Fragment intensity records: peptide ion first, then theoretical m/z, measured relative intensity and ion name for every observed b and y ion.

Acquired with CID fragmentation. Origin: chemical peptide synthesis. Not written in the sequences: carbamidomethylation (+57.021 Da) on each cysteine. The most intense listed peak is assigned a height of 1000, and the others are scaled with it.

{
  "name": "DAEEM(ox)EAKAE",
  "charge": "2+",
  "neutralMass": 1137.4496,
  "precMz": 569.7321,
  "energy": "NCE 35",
  "ms2": [[187.071, 60, "b2"], [219.098, 420, "y2"], [316.114, 90, "b3"], [347.193, 500, "y3"], [347.657, 90, "y6^2"], [412.179, 20, "y7^2"], [418.230, 170, "y4"], [445.157, 100, "b4"], [460.687, 340, "b8^2"], [476.700, 280, "y8^2"], [496.205, 480, "b9^2"], [512.219, 90, "y9^2"], [547.272, 320, "y5"], [592.192, 80, "b5"], [694.308, 220, "y6"], [721.234, 130, "b6"], [792.272, 880, "b7"], [823.350, 280, "y7"], [920.367, 1000, "b8"], [952.393, 110, "y8"], [991.404, 950, "b9"]]
}

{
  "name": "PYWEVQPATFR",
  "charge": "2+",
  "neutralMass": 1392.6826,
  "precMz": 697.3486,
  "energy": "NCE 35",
  "ms2": [[261.123, 110, "b2"], [322.187, 50, "y2"], [423.235, 50, "y3"], [447.203, 120, "b3"], [494.272, 30, "y4"], [567.291, 100, "y9^2"], [576.245, 340, "b4"], [591.325, 1000, "y5"], [648.822, 40, "y10^2"], [675.314, 320, "b5"], [719.383, 660, "y6"], [803.372, 460, "b6"], [818.452, 470, "y7"], [900.425, 10, "b7"], [947.495, 310, "y8"], [971.462, 30, "b8"], [1072.510, 40, "b9"], [1133.574, 490, "y9"], [1219.578, 20, "b10"], [1296.637, 30, "y10"]]
}

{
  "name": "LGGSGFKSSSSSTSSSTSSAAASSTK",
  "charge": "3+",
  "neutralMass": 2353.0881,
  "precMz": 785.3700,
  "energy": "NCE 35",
  "ms2": [[335.193, 30, "y3"], [422.225, 60, "y4"], [493.262, 60, "y5"], [519.256, 20, "b6"], [564.299, 80, "y6"], [586.276, 20, "y13^2"], [592.283, 20, "b13^2"], [635.336, 110, "y7"], [636.799, 70, "y14^2"], [647.351, 20, "b7"], [679.315, 60, "b15^2"], [680.315, 20, "y15^2"], [722.368, 150, "y8"], [723.831, 20, "y16^2"], [734.383, 20, "b8"], [767.347, 150, "y17^2"], [773.355, 1000, "b17^2"], [809.400, 190, "y9"], [810.863, 80, "y18^2"], [816.871, 40, "b18^2"], [821.415, 10, "b9"], [860.387, 40, "b19^2"], [895.906, 40, "b20^2"], [908.447, 10, "b10"], [910.448, 190, "y10"], [931.424, 40, "b21^2"], [966.943, 60, "b22^2"], [995.479, 30, "b11"], [997.480, 150, "y11"], [1010.459, 40, "b23^2"], [1020.472, 10, "y22^2"], [1082.511, 20, "b12"], [1084.512, 80, "y12"], [1104.499, 20, "b25^2"], [1171.544, 50, "y13"], [1183.559, 20, "b13"], [1270.591, 10, "b14"], [1272.591, 10, "y14"]]
}

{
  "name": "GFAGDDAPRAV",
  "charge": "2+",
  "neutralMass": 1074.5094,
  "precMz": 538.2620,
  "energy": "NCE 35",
  "ms2": [[189.123, 30, "y2"], [205.097, 170, "b2"], [276.134, 150, "b3"], [333.156, 80, "b4"], [345.224, 50, "y3"], [372.188, 30, "y7^2"], [436.217, 720, "y9^2"], [442.277, 1000, "y4"], [444.204, 80, "b9^2"], [448.183, 220, "b5"], [479.723, 350, "b10^2"], [509.751, 170, "y10^2"], [513.314, 440, "y5"], [563.210, 170, "b6"], [628.341, 390, "y6"], [634.247, 560, "b7"], [731.299, 30, "b8"], [743.368, 270, "y7"], [800.390, 530, "y8"], [871.427, 330, "y9"], [887.401, 80, "b9"], [958.438, 20, "b10"]]
}

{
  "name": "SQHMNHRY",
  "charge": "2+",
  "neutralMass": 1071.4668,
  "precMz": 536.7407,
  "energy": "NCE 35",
  "ms2": [[216.098, 40, "b2"], [338.182, 90, "y2"], [353.157, 60, "b3"], [429.195, 1000, "y6^2"], [446.204, 170, "b7^2"], [475.241, 90, "y3"], [484.197, 90, "b4"], [493.225, 20, "y7^2"], [589.284, 180, "y4"], [720.325, 170, "y5"], [735.299, 30, "b6"], [857.384, 120, "y6"]]
}

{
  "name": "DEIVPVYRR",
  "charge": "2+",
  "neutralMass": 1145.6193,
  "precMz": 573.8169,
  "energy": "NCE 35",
  "ms2": [[175.119, 30, "y1"], [245.077, 150, "b2"], [345.706, 280, "y5^2"], [358.161, 160, "b3"], [395.240, 80, "y6^2"], [451.782, 220, "y7^2"], [457.229, 30, "b4"], [494.283, 20, "y3"], [516.303, 1000, "y8^2"], [690.405, 270, "y5"], [789.473, 30, "y6"], [972.515, 50, "b8"]]
}

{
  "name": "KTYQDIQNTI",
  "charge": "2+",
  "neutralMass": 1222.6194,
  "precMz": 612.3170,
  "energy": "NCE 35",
  "ms2": [[233.150, 85, "y2"], [347.193, 85, "y3"], [393.213, 37, "b3"], [439.224, 12, "b7^2"], [475.251, 207, "y4"], [496.246, 49, "b8^2"], [521.272, 98, "b4"], [546.770, 1000, "b9^2"], [588.335, 49, "y5"], [636.299, 61, "b5"], [703.362, 49, "y6"], [749.383, 329, "b6"], [831.421, 37, "y7"], [877.441, 305, "b7"], [991.484, 219, "b8"], [994.484, 24, "y8"], [1092.532, 37, "b9"]]
}

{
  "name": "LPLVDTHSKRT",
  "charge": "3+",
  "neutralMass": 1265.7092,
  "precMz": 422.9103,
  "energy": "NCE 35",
  "ms2": [[211.144, 147, "b2"], [324.228, 29, "b3"], [365.204, 971, "y6^2"], [404.262, 29, "y3"], [472.251, 235, "y8^2"], [491.294, 59, "y4"], [528.793, 1000, "y9^2"], [538.324, 265, "b5"], [577.320, 794, "y10^2"]]
}

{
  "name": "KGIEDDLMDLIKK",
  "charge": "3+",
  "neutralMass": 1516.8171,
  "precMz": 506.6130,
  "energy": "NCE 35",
  "ms2": [[147.113, 20, "y1"], [251.192, 60, "y4^2"], [275.208, 50, "y2"], [308.705, 50, "y5^2"], [374.225, 120, "y6^2"], [388.292, 110, "y3"], [428.250, 30, "b4"], [430.767, 400, "y7^2"], [451.718, 20, "b8^2"], [488.281, 210, "y8^2"], [501.376, 230, "y4"], [543.277, 50, "b5"], [545.794, 30, "y9^2"], [565.774, 20, "b10^2"], [610.316, 60, "y10^2"], [616.403, 420, "y5"], [622.316, 10, "b11^2"], [658.304, 270, "b6"], [666.858, 70, "y11^2"], [686.363, 30, "b12^2"], [695.368, 1000, "y12^2"], [747.443, 190, "y6"], [771.388, 280, "b7"], [860.527, 20, "y7"], [902.429, 30, "b8"], [1017.456, 50, "b9"], [1090.581, 10, "y9"], [1130.540, 20, "b10"], [1243.624, 20, "b11"]]
}

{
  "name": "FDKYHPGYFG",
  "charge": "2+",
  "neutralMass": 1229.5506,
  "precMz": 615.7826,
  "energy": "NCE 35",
  "ms2": [[223.108, 45, "y2"], [263.103, 34, "b2"], [386.171, 79, "y3"], [391.198, 34, "b3"], [423.201, 45, "b7^2"], [443.193, 11, "y4"], [484.735, 472, "y8^2"], [504.732, 337, "b8^2"], [540.245, 1000, "y5"], [542.248, 101, "y9^2"], [554.261, 79, "b4"], [578.267, 494, "b9^2"], [677.304, 79, "y6"], [691.320, 944, "b5"], [788.373, 34, "b6"], [840.367, 191, "y7"], [845.394, 79, "b7"], [968.462, 101, "y8"], [1008.457, 191, "b8"], [1083.489, 22, "y9"]]
}